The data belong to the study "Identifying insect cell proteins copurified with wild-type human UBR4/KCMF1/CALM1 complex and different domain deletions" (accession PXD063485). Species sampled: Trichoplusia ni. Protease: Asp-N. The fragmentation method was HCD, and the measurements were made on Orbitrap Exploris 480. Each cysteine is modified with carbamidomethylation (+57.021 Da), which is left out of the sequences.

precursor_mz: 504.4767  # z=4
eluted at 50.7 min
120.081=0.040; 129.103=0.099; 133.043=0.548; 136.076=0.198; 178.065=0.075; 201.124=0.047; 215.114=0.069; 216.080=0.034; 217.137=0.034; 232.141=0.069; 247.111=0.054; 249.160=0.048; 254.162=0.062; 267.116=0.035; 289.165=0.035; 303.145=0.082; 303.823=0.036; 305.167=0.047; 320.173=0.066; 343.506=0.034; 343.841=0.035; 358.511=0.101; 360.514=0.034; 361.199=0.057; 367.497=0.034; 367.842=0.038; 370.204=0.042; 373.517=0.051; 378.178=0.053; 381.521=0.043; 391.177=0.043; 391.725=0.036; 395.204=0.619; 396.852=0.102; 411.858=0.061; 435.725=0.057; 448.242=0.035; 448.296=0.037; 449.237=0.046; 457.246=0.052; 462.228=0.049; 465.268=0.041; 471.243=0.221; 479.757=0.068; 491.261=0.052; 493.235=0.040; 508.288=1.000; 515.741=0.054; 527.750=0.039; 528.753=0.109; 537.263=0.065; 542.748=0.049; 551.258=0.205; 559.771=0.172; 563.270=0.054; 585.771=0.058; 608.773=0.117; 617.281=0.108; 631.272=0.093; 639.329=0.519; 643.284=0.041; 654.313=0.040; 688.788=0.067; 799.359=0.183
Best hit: DPRHGKYMACCMLYRG - 0.99
Precursor error: -0.8 ppm
Share of listed intensity explained: 57%
Bond coverage: 8 of 15
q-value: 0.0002
Observed mass: 2013.878 Da
Residues the ladder does not order: D1-G5, K6-M8, R15-G16
Peak annotations:
y2	232.141
y3	395.204
y4	508.288
y5	639.329
y6	799.359
b5	563.270
b8^2	493.235
b9^2	528.753
b10^2	608.773
b11^2	688.788
y2-17	215.114
y3-17	378.178
y4-17	491.261
int(PR)	254.162
int(YR)	320.173
int(PRHG)	448.242
imm C(cam)	133.043
imm Y	136.076